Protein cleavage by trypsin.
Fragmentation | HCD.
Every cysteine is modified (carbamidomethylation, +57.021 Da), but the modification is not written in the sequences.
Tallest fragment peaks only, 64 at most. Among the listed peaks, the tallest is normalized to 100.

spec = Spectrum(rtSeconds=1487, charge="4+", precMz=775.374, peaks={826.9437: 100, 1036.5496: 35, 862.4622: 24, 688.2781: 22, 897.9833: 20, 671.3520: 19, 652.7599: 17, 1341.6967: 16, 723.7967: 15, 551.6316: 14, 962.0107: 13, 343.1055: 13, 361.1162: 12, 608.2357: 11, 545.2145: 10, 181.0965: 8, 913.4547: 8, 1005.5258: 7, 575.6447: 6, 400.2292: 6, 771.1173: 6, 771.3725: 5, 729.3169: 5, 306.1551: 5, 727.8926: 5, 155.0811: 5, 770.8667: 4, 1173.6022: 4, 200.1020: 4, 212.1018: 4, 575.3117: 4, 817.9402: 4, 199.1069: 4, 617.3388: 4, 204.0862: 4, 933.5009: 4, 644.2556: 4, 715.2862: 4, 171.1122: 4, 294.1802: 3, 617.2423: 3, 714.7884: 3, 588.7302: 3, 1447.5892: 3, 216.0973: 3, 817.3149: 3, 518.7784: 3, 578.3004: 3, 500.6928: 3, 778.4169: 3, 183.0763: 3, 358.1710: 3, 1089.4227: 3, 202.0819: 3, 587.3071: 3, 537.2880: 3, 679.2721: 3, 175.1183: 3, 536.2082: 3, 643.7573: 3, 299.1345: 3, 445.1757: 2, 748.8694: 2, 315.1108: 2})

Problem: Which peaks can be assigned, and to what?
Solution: y1+ +R at 175.1183, y3+ +PQ at 400.2292, y4+ +H at 537.2880, y9+ at 1036.5496, y9++ at 518.7784, y10+ +H at 1173.6022, y10++ at 587.3071, y12+ +PA at 1341.6967, y12++ at 671.3520, y13++ +L at 727.8926, y14++ +T at 778.4169, y15++ +P at 826.9437, y15+++ at 551.6316, y16++ +A at 862.4622, y16+++ at 575.3117, y17++ +A at 897.9833, y18++ +A at 933.5009, y19++ +G at 962.0107, y20++ +S at 1005.5258, y28+++ at 913.4547, b3+ +EAC at 361.1162, b8+ at 817.3149, b11+ +SNA at 1089.4227, y10-H2O++ at 578.3004, y15-H2O++ at 817.9402, b2-H2O+ at 183.0763, b3-H2O+ at 343.1055, parent-H2O++++ at 770.8667, parent-NH3++++ at 771.1173, int PT-CO at 171.1122, int PT-H2O at 181.0965, int PT at 199.1069, int GAA at 200.1020, int NS at 202.0819, int PN at 212.1018, int ASG at 216.0973, int PNS at 299.1345, int PAH at 306.1551, int PTLPAH at 617.3388, y16+++ isotope at 575.6447, parent-NH3++++ isotope at 771.3725

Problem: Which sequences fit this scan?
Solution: EACPNSSASNASGAAAPTLPAHPSTLTHPQR, confident